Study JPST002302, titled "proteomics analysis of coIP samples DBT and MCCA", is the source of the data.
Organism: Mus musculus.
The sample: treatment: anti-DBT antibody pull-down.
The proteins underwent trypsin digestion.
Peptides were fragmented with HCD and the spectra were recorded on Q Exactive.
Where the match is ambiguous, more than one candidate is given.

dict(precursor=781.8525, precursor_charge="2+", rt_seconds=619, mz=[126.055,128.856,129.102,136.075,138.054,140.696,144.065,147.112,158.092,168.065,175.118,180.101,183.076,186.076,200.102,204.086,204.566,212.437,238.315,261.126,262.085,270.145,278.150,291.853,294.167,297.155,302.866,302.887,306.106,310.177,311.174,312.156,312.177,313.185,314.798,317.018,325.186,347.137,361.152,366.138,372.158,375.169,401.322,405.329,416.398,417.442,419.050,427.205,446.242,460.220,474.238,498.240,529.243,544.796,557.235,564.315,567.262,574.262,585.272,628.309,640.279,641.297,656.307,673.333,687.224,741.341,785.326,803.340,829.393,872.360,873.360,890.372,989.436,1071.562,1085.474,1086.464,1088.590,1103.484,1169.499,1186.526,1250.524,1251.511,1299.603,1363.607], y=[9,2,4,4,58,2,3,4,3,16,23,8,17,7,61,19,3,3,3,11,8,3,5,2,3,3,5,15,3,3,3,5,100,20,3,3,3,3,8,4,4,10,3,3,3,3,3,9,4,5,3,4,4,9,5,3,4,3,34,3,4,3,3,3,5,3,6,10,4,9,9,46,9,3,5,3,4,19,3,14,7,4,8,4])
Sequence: AQIM[+15.9949]NVSW[+31.9898]SADHR
Chance of being right: 90%
Mods: oxidation on M4 and dioxidation on W8 | Molecular formula: C64H99N21O23S | Calculated monoisotopic mass: 1561.6943 Da | Precursor error: -2.5 ppm | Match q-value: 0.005 | Protein match: Lipoamide acyltransferase component of branched-chain alpha-keto acid dehydrogenase complex, mitochondrial (Dbt, P53395) | Position in protein: 441-453
Fragment matches: y1 (175.12); y2 (312.18); y3 (427.21); y4 (498.24); y5 (585.27); y6 (803.34); y7 (890.37); y8 (989.44); y9 (1103.48); y10 (1250.52); y11 (1363.61); b2 (200.10); b3 (313.19); b4 (460.22); b5 (574.26); b6 (673.33); y1-NH3 (158.09); y2-H2O (294.17); y5-H2O (567.26); y6-H2O (785.33); y7-H2O (872.36); y9-H2O (1085.47); y9-NH3 (1086.46); y10-CH4SO (1186.53); y11-CH4SO (1299.60); b2-NH3 (183.08); b5-NH3 (557.24); b6-NH3 (656.31); internal IM[+15.9949] (261.13); internal M[+15.9949]N (262.09); internal SW[+31.9898] (306.11); internal M[+15.9949]NV (361.15); internal IM[+15.9949]N (375.17); internal IM[+15.9949]NV (474.24); y7-H2O M+1 (873.36)